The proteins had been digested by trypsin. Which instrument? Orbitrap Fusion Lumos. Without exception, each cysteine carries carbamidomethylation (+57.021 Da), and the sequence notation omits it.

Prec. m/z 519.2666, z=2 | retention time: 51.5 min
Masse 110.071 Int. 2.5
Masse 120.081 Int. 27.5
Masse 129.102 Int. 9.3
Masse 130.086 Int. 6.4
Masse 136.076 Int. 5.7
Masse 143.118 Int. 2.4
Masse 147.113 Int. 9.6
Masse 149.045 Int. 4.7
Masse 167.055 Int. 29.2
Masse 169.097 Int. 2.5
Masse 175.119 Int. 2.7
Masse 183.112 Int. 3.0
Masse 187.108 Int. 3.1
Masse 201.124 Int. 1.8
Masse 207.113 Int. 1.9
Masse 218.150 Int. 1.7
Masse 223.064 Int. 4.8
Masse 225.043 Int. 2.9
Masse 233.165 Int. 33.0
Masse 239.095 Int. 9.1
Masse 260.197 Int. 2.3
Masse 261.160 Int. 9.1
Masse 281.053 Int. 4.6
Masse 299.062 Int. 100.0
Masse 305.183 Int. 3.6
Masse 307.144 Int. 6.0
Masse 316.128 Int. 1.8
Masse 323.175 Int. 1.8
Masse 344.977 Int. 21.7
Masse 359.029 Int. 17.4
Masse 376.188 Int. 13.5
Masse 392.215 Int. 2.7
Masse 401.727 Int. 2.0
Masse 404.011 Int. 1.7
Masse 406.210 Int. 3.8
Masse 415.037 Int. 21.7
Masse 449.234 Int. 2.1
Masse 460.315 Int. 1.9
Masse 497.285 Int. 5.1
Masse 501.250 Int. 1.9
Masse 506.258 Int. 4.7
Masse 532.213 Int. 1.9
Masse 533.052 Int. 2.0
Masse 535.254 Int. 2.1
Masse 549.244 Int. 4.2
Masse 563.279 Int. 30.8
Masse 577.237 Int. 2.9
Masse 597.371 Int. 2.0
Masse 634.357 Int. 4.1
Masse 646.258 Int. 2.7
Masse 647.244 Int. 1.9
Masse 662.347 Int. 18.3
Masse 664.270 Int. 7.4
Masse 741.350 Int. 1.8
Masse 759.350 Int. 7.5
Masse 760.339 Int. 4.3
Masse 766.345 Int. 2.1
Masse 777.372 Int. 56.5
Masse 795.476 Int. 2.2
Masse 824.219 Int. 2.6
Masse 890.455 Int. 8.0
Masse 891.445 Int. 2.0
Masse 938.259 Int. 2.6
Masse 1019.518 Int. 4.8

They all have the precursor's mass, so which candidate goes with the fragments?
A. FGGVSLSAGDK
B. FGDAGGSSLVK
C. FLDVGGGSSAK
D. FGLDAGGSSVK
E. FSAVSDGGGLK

C fits best.

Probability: 99%
Annotated peaks:
m/z 120.081: immonium F
m/z 129.102: y1-H2O+
m/z 130.086: y1-NH3+
m/z 147.113: y1+
m/z 201.124: y2-NH3+
m/z 218.150: y2+
m/z 233.165: a2+
m/z 261.160: b2+
m/z 305.183: y3+
m/z 376.188: b3+
m/z 392.215: y4+
m/z 449.234: y5+
m/z 506.258: y6+
m/z 563.279: y7+
m/z 662.347: y8+
m/z 760.339: y9-NH3+
m/z 777.372: y9+
m/z 890.455: y10+